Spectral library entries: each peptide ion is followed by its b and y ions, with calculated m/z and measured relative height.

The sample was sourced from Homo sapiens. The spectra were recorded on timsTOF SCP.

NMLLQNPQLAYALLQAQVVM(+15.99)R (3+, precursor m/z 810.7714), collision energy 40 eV
[246.0907,56] [b2], [322.1544,41] [y2], [359.1747,58] [b3], [421.2228,69] [y3], [424.2263,57] [y7^2],
[472.2588,72] [b4], [520.2912,37] [y4], [600.3174,35] [b5], [648.3497,34] [y5], [714.3604,100] [b6],
[719.3869,32] [y6], [810.4505,81] [y14^2], [847.4454,47] [y7], [858.9769,45] [y15^2], [939.4717,41] [b8],
[960.5295,30] [y8], [1036.5697,45] [y18^2], [1052.5558,26] [b9], [1073.6135,14] [y9], [1123.5929,8] [b10],
[1144.6506,41] [y10], [1307.7140,27] [y11], [1357.6932,26] [b12]

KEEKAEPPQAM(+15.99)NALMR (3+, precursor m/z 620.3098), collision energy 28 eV
[258.1448,64] [b2], [358.1847,25] [b6^2], [376.1831,76] [y6^2], [406.7111,96] [b7^2], [455.2375,77] [b8^2],
[475.7310,72] [y8^2], [515.2824,52] [b4], [519.2667,99] [b9^2], [524.2573,58] [y9^2], [554.7853,65] [b10^2],
[572.7837,100] [y10^2], [586.3195,40] [b5], [604.3235,13] [y5], [715.3621,55] [b6], [751.3589,38] [y6],
[801.3923,60] [y14^2], [822.3961,51] [y7], [950.4547,31] [y8], [1037.5262,36] [b9]

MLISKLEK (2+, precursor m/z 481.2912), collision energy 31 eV
[276.1554,54] [y2], [389.2395,100] [y3], [517.3344,81] [y4], [573.3429,44] [b5], [604.3665,94] [y5],
[717.4505,82] [y6], [815.4695,56] [b7], [830.5346,62] [y7]

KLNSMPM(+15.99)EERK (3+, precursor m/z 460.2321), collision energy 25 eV
[432.2565,47] [y3], [443.2613,100] [b4], [561.2991,79] [y4], [574.3018,45] [b5], [708.3345,78] [y5],
[805.3873,63] [y6], [936.4277,64] [y7]

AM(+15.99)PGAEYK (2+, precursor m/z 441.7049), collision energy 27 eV
[219.0798,44] [b2], [310.1761,63] [y2], [439.2187,26] [y3], [510.2558,43] [y4], [567.2773,28] [y5],
[573.2337,26] [b6], [664.3301,100] [y6], [811.3655,38] [y7]

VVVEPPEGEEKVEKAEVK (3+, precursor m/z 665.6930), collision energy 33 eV
[246.1812,61] [y2], [298.2125,38] [b3], [427.2551,27] [b4], [446.2609,59] [y4], [465.7846,50] [y8^2],
[574.3559,25] [y5], [621.3607,46] [b6], [784.9119,100] [y14^2], [849.4332,70] [y15^2], [898.9675,87] [y16^2]

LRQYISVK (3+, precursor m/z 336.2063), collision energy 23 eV
[246.1812,90] [y2], [270.1924,73] [b2], [333.2133,100] [y3], [398.2510,65] [b3], [446.2973,91] [y4],
[447.2638,89] [y7^2], [561.3143,75] [b4]

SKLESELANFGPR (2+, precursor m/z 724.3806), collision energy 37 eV
[216.1343,52] [b2], [329.1932,23] [y3], [329.2183,100] [b3], [458.2609,42] [b4], [476.2616,33] [y4],
[545.2930,29] [b5], [590.3045,13] [y5], [661.3416,49] [y6], [674.3356,9] [b6], [774.4257,24] [y7],
[787.4196,51] [b7], [858.4567,16] [b8], [903.4683,43] [y8], [972.4996,18] [b9], [990.5003,31] [y9],
[1119.5430,25] [y10], [1119.5681,14] [b10], [1176.5895,40] [b11], [1232.6270,12] [y11]

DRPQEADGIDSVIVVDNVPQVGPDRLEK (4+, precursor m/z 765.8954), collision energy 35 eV
[272.1353,21] [b2], [349.1668,19] [b6^2], [369.1881,6] [b3], [389.2395,10] [y3], [406.6803,18] [b7^2],
[407.7245,19] [y7^2], [435.1910,18] [b8^2], [457.2587,19] [y8^2], [491.7331,30] [b9^2], [497.2467,24] [b4],
[545.3406,13] [y4], [549.2465,19] [b10^2], [569.8144,27] [y10^2], [592.7626,49] [b11^2], [619.3486,19] [y11^2],
[626.2892,20] [b5], [642.2968,45] [b12^2], [676.3701,36] [y12^2], [697.3264,46] [b6], [698.8388,28] [b13^2],
[733.8835,34] [y13^2], [748.3730,22] [b14^2], [757.4203,26] [y6], [783.4177,95] [y14^2], [812.3533,36] [b7],
[814.4418,12] [y7], [832.9520,100] [y15^2], [855.4207,24] [b16^2], [869.3748,52] [b8], [889.4940,79] [y16^2],
[913.5101,9] [y8], [939.0282,18] [y17^2], [982.4589,18] [b9], [982.5442,17] [y18^2], [1040.0576,21] [y19^2],
[1041.5687,18] [y9], [1097.4858,26] [b10], [1125.1105,23] [y21^2], [1138.6215,21] [y10], [1182.6239,18] [y22^2],
[1184.5178,14] [b11], [1237.6899,14] [y11], [1283.5862,12] [b12]

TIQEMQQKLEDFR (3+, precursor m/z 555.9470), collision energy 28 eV
[322.1874,96] [y2], [468.2509,73] [y7^2], [566.2569,63] [y4], [597.8004,100] [y9^2], [603.2807,86] [b5],
[662.3217,65] [y10^2], [672.8268,74] [b11^2], [679.3409,9] [y5], [726.3510,76] [y11^2], [807.4359,66] [y6],
[1063.5531,62] [y8]

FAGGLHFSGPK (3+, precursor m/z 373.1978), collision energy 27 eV
[244.1656,57] [y2], [301.1870,16] [y3], [336.6768,50] [y6^2], [388.2191,100] [y4], [393.2189,32] [y7^2],
[450.2403,45] [y9^2], [535.2875,36] [y5], [583.2987,20] [b6], [672.3464,43] [y6], [785.4304,16] [y7],
[842.4519,31] [y8], [899.4734,19] [y9]

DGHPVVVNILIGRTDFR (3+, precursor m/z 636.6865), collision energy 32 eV
[310.1146,43] [b3], [322.1874,90] [y2], [579.3375,100] [b11^2], [701.9119,70] [y12^2], [793.9361,88] [b15^2],
[799.9725,91] [y14^2], [818.4155,50] [b8]